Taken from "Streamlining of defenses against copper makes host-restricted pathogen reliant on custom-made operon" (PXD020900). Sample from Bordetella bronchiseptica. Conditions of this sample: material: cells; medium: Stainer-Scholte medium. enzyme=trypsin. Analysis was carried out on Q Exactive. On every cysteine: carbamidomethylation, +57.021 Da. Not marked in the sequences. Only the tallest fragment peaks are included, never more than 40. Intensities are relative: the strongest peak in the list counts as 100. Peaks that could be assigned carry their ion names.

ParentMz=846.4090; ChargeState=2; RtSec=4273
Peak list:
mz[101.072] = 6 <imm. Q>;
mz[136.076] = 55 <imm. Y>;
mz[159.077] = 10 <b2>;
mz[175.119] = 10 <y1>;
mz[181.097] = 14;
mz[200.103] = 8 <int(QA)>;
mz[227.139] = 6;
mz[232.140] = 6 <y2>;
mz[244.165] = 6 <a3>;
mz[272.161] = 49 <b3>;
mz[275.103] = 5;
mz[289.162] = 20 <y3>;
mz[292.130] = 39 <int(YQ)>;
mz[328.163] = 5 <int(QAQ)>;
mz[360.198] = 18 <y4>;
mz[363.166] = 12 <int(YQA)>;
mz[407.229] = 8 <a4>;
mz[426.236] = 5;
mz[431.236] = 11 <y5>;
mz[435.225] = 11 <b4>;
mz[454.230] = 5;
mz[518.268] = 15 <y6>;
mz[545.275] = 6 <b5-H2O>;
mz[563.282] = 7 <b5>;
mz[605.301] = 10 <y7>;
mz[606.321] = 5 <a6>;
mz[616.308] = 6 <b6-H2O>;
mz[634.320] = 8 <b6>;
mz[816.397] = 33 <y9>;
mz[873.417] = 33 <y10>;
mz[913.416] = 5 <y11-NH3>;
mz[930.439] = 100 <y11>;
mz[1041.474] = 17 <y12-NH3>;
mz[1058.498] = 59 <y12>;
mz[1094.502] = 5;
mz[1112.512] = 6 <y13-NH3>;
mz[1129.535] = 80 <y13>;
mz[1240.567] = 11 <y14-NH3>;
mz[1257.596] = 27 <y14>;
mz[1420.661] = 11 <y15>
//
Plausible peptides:
1) TGIYQAQGGPNSSAAGGR - 99%
Molecular formula: C69H110N24O26 | Calculated monoisotopic mass: 1690.8023 Da | Precursor mass error: +0.7 ppm | Matched intensity: 95% | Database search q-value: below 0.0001 | Protein: Lipopolysaccharide export system protein LptA (lptA, A0ABR4RLK4) | Protein's organism: Bordetella bronchiseptica | Measured neutral mass: 1690.803 Da | Residues the ladder does not order: T1-G2, P10-N11